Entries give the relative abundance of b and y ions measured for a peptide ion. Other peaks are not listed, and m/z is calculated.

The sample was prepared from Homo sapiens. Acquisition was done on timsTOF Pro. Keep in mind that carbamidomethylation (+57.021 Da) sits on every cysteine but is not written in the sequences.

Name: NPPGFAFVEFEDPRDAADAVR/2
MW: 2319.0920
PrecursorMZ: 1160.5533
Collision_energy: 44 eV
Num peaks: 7
345.224 55 y3
584.283 100 b6
602.326 13 y6
731.351 37 b7
959.462 30 b9
970.506 26 y9
1350.600 84 b12

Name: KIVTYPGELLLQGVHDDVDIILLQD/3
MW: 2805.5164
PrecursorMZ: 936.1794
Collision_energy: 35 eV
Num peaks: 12
262.103 29 y2
375.187 100 y3
444.745 86 b8++
488.271 67 y4
557.829 40 b10++
601.356 43 y5
1047.049 58 b19++
1103.591 52 b20++
1160.133 51 b21++
1216.675 40 b22++
1227.735 24 b11
1273.217 48 b23++

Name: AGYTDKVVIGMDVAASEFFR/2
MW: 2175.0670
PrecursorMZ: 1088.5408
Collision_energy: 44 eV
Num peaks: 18
322.187 70 y2
393.177 62 b4
469.256 84 y3
598.298 19 y4
636.299 30 b6
685.330 84 y5
735.367 38 b7
756.367 38 y6
834.436 100 b8
926.473 52 y8
947.520 67 b9
1041.500 63 y9
1172.541 41 y10
1229.562 76 y11
1342.646 17 y12
1349.677 14 b13
1441.714 14 y13
1540.783 44 y14

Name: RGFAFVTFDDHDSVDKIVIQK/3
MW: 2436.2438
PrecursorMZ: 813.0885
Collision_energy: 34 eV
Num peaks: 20
275.171 74 y2
388.255 100 y3
600.408 64 y5
641.362 63 y11++
647.304 61 b11++
698.875 37 y12++
704.818 64 b12++
728.503 41 y6
748.334 85 b13++
756.389 87 y13++
843.530 27 y7
855.381 64 b15++
919.429 24 b16++
975.971 28 b17++
1025.505 35 b18++
1029.630 36 y9
1041.515 9 b9
1144.657 21 y10
1146.076 58 b20++
1156.542 21 b10

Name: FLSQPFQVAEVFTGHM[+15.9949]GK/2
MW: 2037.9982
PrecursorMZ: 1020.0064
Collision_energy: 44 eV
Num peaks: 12
261.160 36 b2
476.250 61 b4
545.250 41 y5
573.303 66 b5
646.298 100 y6
892.435 88 y8
947.499 98 b8
1021.477 80 y9
1092.514 42 y10
1246.647 17 b11
1466.710 61 y13
1563.762 73 y14

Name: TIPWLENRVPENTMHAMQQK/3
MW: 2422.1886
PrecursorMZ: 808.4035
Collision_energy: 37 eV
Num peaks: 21
275.171 65 y2
437.207 25 y7++
498.271 53 b4
534.270 76 y4
544.752 95 y9++
605.308 69 y5
707.334 73 y12++
742.366 57 y6
775.902 48 b13++
842.406 52 y14++
854.441 75 b7
873.407 40 y7
963.470 25 y16++
974.455 54 y8
1010.542 57 b8
1056.509 24 y17++
1105.036 100 y18++
1109.610 75 b9
1139.049 58 b19++
1314.593 29 y11
1413.661 25 y12

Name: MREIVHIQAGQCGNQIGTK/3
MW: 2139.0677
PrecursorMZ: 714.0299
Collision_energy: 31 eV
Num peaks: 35
305.182 26 y3
383.705 64 b6++
418.266 15 y4
439.213 28 y8++
440.247 65 b7++
503.243 39 y9++
504.276 54 b8++
530.276 27 b4
531.753 45 y10++
539.795 26 b9++
567.272 16 y11++
568.306 29 b10++
629.344 50 b5
631.301 20 y12++
632.335 100 b11++
660.367 23 y6
687.843 28 y13++
717.389 8 y7
740.861 36 b13++
756.373 44 y14++
766.403 39 b6
861.912 40 b15++
862.449 28 y16++
877.420 21 y8
879.487 39 b7
918.454 39 b16++
946.965 23 b17++
997.488 32 b18++
1005.478 23 y9
1007.545 32 b8
1062.500 38 y10
1133.537 52 y11
1261.595 6 y12
1263.663 12 b11
1374.679 21 y13